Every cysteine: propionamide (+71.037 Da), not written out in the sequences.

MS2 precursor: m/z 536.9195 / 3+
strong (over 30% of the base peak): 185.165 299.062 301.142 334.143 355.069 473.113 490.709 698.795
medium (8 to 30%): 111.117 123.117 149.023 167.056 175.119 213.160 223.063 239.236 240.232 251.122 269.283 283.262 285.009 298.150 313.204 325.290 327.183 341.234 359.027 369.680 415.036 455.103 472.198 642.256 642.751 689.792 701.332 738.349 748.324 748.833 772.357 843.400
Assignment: IVIGMDVAASEFYR with a calcium ion in place of two protons (+37.947 Da) (unlocalised) (90%)
Neutral mass: 1607.737 Da
Labelled peaks: {"y1": 175.12, "a2": 185.17, "b2": 213.16, "y11^2": 642.26, "y12-H2O^2": 689.79, "y12^2": 698.80, "y5": 701.33, "y13^2": 748.32, "y6": 772.36, "y7": 843.40}

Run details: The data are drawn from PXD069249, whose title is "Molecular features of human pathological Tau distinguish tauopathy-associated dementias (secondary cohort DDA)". The sample analysed here came from Homo sapiens. Brain homogenised, sarkosyl-insoluble fraction isolated, FASP digestion with trypsin, C18 desalting; nanoLC (120 min gradient, C18) on Q Exactive, label-free DDA with HCD. The sample: material: brain tissue, Brodmann area 39; extract: sarkosyl-insoluble fraction; clinical group: progressive supranuclear palsy. Enzymatic digestion was performed using trypsin. Spectra were acquired by HCD fragmentation; the instrument was Q Exactive HF.